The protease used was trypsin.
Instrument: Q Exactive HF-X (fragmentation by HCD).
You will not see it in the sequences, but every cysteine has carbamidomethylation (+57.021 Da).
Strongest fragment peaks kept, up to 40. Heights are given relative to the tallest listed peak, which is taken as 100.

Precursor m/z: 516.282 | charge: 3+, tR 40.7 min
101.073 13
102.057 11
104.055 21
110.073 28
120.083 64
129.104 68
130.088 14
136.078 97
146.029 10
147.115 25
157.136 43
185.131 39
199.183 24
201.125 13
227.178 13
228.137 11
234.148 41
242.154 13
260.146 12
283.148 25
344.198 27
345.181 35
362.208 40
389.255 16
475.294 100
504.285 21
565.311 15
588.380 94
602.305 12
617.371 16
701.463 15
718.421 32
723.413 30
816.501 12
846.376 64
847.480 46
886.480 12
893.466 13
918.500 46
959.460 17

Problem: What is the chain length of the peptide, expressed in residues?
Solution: Residue count: 13.

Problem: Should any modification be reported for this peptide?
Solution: None.

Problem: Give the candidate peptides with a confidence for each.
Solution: MKVQDEDILIQSK
Probability correct: 0.99
Close rivals: nothing close

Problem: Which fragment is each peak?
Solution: 101.073 [Imm-Q], 102.057 [Imm-E], 104.055 [Imm-M], 129.104 [y1-H2O], 130.088 [y1-NH3], 147.115 [y1], 199.183 [internal-IL-CO], 227.178 [internal-IL], 228.137 [internal-VQ], 234.148 [y2], 242.154 [internal-IQ], 260.146 [b2], 344.198 [y3-H2O], 345.181 [y3-NH3], 362.208 [y3], 475.294 [y4], 588.380 [y5], 602.305 [b5], 701.463 [y6], 846.376 [b7], 959.460 [b8]